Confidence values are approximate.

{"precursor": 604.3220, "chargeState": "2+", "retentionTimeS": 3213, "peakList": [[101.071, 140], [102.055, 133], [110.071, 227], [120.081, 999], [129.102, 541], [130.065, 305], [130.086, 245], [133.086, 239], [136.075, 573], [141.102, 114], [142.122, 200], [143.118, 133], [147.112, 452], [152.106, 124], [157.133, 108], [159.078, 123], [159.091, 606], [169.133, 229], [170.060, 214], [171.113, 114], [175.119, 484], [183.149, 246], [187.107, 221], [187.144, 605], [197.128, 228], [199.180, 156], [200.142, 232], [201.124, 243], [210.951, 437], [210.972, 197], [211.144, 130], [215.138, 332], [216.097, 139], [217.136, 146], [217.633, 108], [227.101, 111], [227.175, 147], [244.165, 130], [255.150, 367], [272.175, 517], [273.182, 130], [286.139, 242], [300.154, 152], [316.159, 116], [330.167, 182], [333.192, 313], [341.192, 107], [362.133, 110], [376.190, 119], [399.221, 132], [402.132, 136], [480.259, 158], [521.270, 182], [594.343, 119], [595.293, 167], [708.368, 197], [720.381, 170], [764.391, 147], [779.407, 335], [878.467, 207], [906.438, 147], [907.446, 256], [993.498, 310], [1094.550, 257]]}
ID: ITDVALDFWK (0.99)
PTMs: none
Formula: C58H86N12O16
Monoisotopic mass: 1206.6285 Da
Precursor error: +0.8 ppm
Matched intensity: 43%
Bond coverage: 9 of 9
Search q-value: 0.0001
Protein's organism: Mus musculus
Neutral mass: 1206.629 Da
Interpreted peaks: imm. F (120.081) | imm. W (159.091) | a2 (187.144) | y1-H2O (129.102) | y1 (147.112) | y6 (779.407) | b2 (215.138) | y2 (333.192) | y8 (993.498) | y9 (1094.550) | y1-NH3 (130.086) | int DVA (286.139) | b2-H2O (197.128) | y7 (878.467) | y5 (708.368) | b3 (330.167) | y4 (595.293) | y3 (480.259) | int ALD (300.154) | int DVAL (399.221)

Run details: Sampled organism(s): Mus musculus. Experimental condition: material: primary hepatocytes; genotype: overexpression of human CHCHD2 (adenovirus); extract: co-immunoprecipitation eluate. The digest was prepared with trypsin. Acquisition instrument: Q Exactive HF.